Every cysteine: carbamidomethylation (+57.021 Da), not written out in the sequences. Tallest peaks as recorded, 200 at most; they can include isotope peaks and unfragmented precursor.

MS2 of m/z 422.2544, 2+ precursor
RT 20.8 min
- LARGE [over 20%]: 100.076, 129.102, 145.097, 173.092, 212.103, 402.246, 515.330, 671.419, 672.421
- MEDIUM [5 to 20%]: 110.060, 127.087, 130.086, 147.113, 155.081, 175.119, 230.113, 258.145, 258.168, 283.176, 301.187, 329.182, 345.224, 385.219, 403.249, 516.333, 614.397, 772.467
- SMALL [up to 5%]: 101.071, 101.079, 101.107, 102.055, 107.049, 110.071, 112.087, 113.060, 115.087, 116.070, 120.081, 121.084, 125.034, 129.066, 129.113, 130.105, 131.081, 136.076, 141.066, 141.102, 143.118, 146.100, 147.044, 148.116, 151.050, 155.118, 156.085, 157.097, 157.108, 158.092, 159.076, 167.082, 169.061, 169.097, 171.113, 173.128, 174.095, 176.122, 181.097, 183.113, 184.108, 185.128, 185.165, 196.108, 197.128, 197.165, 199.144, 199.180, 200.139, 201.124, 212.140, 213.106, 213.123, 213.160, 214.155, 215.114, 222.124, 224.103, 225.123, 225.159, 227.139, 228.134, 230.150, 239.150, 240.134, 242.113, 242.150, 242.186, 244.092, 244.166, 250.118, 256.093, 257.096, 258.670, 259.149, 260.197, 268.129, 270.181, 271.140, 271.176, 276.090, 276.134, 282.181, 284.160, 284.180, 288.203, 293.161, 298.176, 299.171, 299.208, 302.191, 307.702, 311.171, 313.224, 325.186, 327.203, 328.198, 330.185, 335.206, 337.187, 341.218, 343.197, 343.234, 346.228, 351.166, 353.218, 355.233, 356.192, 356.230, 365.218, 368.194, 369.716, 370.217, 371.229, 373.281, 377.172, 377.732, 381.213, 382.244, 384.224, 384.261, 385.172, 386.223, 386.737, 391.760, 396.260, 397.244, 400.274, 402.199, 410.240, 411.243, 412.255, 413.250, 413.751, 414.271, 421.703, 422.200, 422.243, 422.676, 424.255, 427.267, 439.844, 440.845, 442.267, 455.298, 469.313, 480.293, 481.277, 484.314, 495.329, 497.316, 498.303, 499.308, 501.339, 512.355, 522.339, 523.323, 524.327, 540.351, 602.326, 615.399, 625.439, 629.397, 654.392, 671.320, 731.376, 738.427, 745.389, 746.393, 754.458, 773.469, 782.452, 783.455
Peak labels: 671.419: y(7)+ | 515.330: y(5)+ | 402.246: y(4)+ | 145.097: a(2)+ | 212.103: b(3)-H2O+ | 129.102: int GV-CO | 173.092: b(2)+ | 672.421: y(7)+ isotope | 301.187: a(4)+ | 516.333: y(5)+ isotope | 175.119: y(1)+ | 614.397: y(6)+ | 155.081: b(2)-H2O+ | 385.219: y(4)-NH3+ | 329.182: b(4)+ | 230.113: b(3)+ | 403.249: y(4)+ isotope | 772.467: y(8)+ | 258.145: int TGV | 345.224: y(3)+ | 258.168: y(5)++ | 159.076: int TG | 498.303: y(5)-NH3+ | 228.134: int IGG | 157.097: int GV | 328.198: y(3)-NH3+ | 158.092: y(1)-NH3+ | 185.165: int VI-CO | 615.399: y(6)+ isotope | 654.392: y(7)-NH3+ | 271.176: y(2)-NH3+ | 171.113: int IG | 773.469: y(8)+ isotope | 240.134: int TGV-H2O | 311.171: b(4)-H2O+ | 143.118: int IG-CO | 213.106: b(3)-H2O+ isotope | 146.100: a(2)+ isotope | 288.203: y(2)+ | 341.218: int IGGI | 414.271: a(5)+ | 413.250: precursor-H2O++ | 130.105: int GV-CO isotope | 213.160: int VI | 754.458: y(8)-H2O+ | 141.066: int TG-H2O | 302.191: a(4)+ isotope | 112.087: imm R-NH3 | 270.181: int GVI | 131.081: int TG-CO | 174.095: b(2)+ isotope | 258.670: y(5)++ isotope | 371.229: int TGVI | 481.277: b(6)-H2O+ | 386.223: y(4)-NH3+ isotope | 156.085: b(2)-H2O+ isotope | 327.203: int GVIG | 307.702: y(6)++ | 424.255: b(5)-H2O+ | 330.185: b(4)+ isotope | 499.308: y(5)-NH3+ isotope | 386.737: y(8)++ | 176.122: y(1)+ isotope | 157.108: y(1)-H2O+ | 377.732: y(8)-H2O++ | 413.751: precursor-H2O++ isotope | 346.228: y(3)+ isotope | 259.149: int TGV isotope | 129.113: imm R | 442.267: b(5)+
Top candidate: ATGVIGGIR
How sure: 99%
Next best: n/a
Matched intensity: 77%
Cleavage: one end was not made by the enzyme
Residues the ladder does not order: none

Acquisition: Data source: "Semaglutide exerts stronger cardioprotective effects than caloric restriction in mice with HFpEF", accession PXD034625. Derived from Mus musculus. Sample conditions: material: blood plasma. Proteins were cut into peptides with trypsin. Fragmented using HCD.